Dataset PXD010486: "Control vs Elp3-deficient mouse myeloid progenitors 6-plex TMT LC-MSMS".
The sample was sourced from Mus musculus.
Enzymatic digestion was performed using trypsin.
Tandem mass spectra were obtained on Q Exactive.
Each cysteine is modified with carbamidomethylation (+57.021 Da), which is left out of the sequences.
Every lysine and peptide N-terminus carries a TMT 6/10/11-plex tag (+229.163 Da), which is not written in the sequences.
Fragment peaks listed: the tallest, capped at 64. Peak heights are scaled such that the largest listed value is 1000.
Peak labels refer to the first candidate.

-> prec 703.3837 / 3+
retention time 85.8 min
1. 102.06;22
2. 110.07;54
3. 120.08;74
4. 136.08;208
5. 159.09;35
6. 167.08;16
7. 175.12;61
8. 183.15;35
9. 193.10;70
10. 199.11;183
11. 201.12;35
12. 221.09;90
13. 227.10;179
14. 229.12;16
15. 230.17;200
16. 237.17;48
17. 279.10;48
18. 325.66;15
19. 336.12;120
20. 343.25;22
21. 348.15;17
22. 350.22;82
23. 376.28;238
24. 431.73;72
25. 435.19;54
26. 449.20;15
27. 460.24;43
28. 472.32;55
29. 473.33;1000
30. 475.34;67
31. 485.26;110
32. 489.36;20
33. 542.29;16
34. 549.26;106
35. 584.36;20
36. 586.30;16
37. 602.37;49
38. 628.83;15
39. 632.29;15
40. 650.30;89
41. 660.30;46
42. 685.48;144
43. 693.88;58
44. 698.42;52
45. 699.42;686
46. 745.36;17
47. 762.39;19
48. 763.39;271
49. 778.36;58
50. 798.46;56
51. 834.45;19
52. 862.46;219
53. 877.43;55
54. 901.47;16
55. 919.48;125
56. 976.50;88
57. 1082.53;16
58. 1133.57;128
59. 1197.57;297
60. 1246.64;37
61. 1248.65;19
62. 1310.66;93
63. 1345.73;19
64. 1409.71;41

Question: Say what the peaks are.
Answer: y1 +K 376.28, y2 +P 473.33, y2(2+) 237.17, y3 +E 602.37, y4 +P 699.42, y4(2+) 350.22, b3 +GM(+15.99)N(+0.98) 549.26, b4 +T 650.30, b5 +L 763.39, b6 +V 862.46, b7 +G 919.48, b8 +Y 1082.53, b9 +D 1197.57, b10 +L 1310.66, b11 +V 1409.71, y3-H2O 584.36, b3-CH4SO 485.26, b4-CH4SO 586.30, b4-H2O 632.29, b6-CH4SO 798.46, b7-H2O 901.47, b9-CH4SO 1133.57, b11-CH4SO 1345.73, int(GY-CO) 193.10, int(PE-CO) 199.11, int(DL-CO) 201.12, int(GY) 221.09, int(PE) 227.10, int(DL) 229.12, int(YD) 279.10, int(GYD) 336.12, int(VGYD) 435.19, int(GYDL) 449.20, imm E 102.06, imm Y 136.08, tag ion 230.17

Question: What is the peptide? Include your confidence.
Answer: GM(+15.99)N(+0.98)TLVGYDLVPEPK - 98%

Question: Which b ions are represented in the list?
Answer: b3, b4, b5, b6, b7, b8, b9, b10 and b11.